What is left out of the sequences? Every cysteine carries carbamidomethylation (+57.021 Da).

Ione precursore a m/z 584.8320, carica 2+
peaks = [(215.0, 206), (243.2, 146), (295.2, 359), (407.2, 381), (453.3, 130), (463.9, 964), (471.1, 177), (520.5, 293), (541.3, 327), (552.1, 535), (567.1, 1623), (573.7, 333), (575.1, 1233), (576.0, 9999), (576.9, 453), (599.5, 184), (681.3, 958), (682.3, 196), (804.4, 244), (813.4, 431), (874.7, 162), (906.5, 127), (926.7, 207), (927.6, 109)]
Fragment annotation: {"a(2)": 215.0, "b(2)": 243.2, "y(2)": 295.2, "y(7)^2": 463.9, "y(8)^2": 520.5, "y(4)": 552.1, "p-18^2": 576.0, "y(5)": 681.3, "y(5) 13C": 682.3, "y(6)": 813.4, "y(7)": 926.7, "y(7) 13C": 927.6}
Suggested sequence: EILK[Label:2H(4)]EQENR[Label:13C(6)]
Chance of being right: 99%
Modified residues: a SILAC label on K4 and a heavy SILAC label on R9
Calculated monoisotopic mass: 1167.6493 Da
Cleavages seen: 6 of 8
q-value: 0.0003
From protein: Parkinson disease protein 7 (PARK7, Q99497)
Position in protein: 90-98
Order not shown by the fragments: Q6-E7, N8-R9

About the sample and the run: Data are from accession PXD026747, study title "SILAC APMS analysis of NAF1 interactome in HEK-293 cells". The biological source of the sample is Homo sapiens. Affinity purification of GFP-tagged H/ACA RNP proteins (NAF1, NHP2, GAR1) from inducible HEK293 cells with SILAC labelling against control cells without the tagged protein. The aim is to map the interactome and the assembly intermediates of box H/ACA RNPs. Recorded for this sample: strain: Flp-In T-REx 293; material: cells; time: 3 h induction. Proteolytic enzyme: trypsin. Acquired on LTQ Orbitrap Elite. Fragment tolerance: 0.5 m/z.